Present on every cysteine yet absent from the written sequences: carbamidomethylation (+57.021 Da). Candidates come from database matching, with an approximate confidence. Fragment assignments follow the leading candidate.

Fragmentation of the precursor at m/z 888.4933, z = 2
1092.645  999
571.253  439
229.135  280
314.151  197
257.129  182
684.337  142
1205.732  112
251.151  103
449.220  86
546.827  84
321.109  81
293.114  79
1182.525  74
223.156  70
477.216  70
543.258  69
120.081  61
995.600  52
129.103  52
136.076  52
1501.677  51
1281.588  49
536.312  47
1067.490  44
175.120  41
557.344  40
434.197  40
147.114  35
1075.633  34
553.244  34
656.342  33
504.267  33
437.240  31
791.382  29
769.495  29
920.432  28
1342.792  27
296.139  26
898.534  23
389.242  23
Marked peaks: 175.120 -> y1+; 557.344 -> y5+; 769.495 -> y7+; 898.534 -> y8+; 995.600 -> y9+; 1092.645 -> y10+; 546.827 -> y10++; 1205.732 -> y11+; 1342.792 -> y12+; 321.109 -> b2+; 434.197 -> b3+; 571.253 -> b4+; 684.337 -> b5+; 553.244 -> b4-H2O+; 293.114 -> a2+; 543.258 -> a4+; 656.342 -> a5+; 223.156 -> int LH-CO; 251.151 -> int LH; 437.240 -> int LPPE; 536.312 -> int PPEIV; 136.076 -> Y immonium
Candidate: [+42.0106]-DYLHLPPEIVPATLR (0.80) or none of these (0.20)
Neutral mass: 1774.972 Da

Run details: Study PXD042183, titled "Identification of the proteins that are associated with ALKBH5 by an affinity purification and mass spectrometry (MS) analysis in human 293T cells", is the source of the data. The specimen is from Homo sapiens. Recorded for this sample: strain: HEK293T; material: nuclear extract; genotype: overexpression of HA-tagged ALKBH5; treatment: anti-HA affinity purification (bait HA-ALKBH5); medium: DMEM with 10% fetal bovine serum; extract: anti-HA immunoprecipitate, in-gel. Proteins were subjected to digestion with trypsin. Measured on Q Exactive (HCD).